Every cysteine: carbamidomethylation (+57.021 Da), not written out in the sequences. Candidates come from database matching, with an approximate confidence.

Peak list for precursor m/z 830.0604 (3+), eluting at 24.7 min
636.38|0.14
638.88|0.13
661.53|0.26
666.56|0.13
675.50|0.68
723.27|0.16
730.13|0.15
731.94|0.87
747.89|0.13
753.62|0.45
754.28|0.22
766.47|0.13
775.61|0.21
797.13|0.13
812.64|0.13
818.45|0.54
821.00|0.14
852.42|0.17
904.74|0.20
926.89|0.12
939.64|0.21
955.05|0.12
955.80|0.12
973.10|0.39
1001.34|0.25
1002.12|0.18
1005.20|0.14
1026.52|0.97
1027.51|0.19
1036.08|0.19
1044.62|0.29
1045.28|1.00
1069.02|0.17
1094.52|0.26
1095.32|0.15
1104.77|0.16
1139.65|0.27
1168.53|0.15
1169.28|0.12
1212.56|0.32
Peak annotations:
636.38,y_6
852.42,y_8 +SE
939.64,y_9 +S
1026.52,y_10 +S
1139.65,y_11 +I
638.88,y_12(2+) +H
753.62,y_15(2+) +SAA
797.13,y_16(2+) +S
904.74,y_18(2+) +SQ
973.10,y_19(2+) +H
1045.28,y_21(2+) +SG
1094.52,y_22(2+) +V
1212.56,b_13
675.50,b_14(2+) +H
731.94,b_15(2+) +I
775.61,b_16(2+) +S
926.89,b_19(2+) +SSE
1005.20,b_21(2+) +GV
1069.02,b_22(2+) +Q
1104.77,b_23(2+) +A
1168.53,b_24(2+) +Q
766.47,b_16-H2O(2+)
1027.51,y_10 isotope
Ranking:
1. NDAVSGHSQSSAAHISSSEGVQAQK(+6) (0.99)
PTMs: a heavy SILAC label on K25
Theoretical neutral mass: 2487.1681 Da
Precursor error: -3.5 ppm
Intensity explained: 69%
Bond coverage: 16 of 24
Protein: Ribosomal RNA processing protein 1 homolog B (Rrp1b, Q91YK2)
Protein positions: 479-503
Species: Mus musculus

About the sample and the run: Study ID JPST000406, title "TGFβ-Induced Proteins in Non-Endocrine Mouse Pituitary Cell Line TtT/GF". This one is from Mus musculus. Recorded for this sample: strain: TtT/GF; material: cultured cells; silac mix: vehicle (light) and TGFβ (heavy); fraction: fraction 12. Proteins were cut into peptides with trypsin. Source instrument: LTQ Orbitrap. Fragments were measured at unit resolution, so match them within 0.5 m/z.